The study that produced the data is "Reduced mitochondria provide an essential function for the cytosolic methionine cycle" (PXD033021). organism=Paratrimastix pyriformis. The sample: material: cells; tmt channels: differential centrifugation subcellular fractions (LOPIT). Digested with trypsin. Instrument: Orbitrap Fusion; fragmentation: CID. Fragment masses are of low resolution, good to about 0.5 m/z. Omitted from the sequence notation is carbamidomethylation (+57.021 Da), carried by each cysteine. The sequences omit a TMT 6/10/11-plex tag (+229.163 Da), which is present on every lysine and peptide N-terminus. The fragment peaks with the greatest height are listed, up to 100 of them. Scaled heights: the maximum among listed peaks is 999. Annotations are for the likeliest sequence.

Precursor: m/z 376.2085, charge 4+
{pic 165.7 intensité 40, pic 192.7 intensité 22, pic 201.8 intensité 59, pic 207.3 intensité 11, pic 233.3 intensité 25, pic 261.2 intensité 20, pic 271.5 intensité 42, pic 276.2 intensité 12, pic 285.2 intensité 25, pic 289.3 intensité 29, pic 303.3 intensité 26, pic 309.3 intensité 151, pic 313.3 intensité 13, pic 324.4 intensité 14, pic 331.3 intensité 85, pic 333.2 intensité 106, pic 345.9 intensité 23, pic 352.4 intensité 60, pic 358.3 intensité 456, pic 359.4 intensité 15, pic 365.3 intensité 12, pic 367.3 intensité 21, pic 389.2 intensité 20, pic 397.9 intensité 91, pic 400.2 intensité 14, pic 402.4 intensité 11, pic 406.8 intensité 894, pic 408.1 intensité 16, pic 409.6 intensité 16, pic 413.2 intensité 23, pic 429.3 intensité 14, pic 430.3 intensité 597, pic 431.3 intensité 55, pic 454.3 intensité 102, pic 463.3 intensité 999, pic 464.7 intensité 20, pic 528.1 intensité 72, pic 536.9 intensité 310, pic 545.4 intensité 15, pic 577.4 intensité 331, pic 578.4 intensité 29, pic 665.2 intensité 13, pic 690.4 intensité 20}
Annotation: 413.2 [y3] | 333.2 [y5²⁺] | 406.8 [y6²⁺] | 463.3 [y7²⁺] | 309.3 [y7³⁺] | 536.9 [y8²⁺] | 358.3 [y8³⁺] | 331.3 [b1] | 430.3 [b2] | 577.4 [b3] | 690.4 [b4] | 397.9 [y6-H2O²⁺] | 454.3 [y7-H2O²⁺] | 303.3 [a1] | 431.3 [b2 M+1] | 578.4 [b3 M+1]
Putative peptide: TVFIFHDHTR 99%
Mods: only the fixed ones | Molecular formula: C67[13C]4H105N18[15N]O17 | Intensity explained: 87% | Backbone bonds with an ion: 6 of 9 | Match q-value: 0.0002 | Organism: Paratrimastix pyriformis | Neutral mass: 1500.805 Da | Stretches of unproven order: H6-D7, H8-R10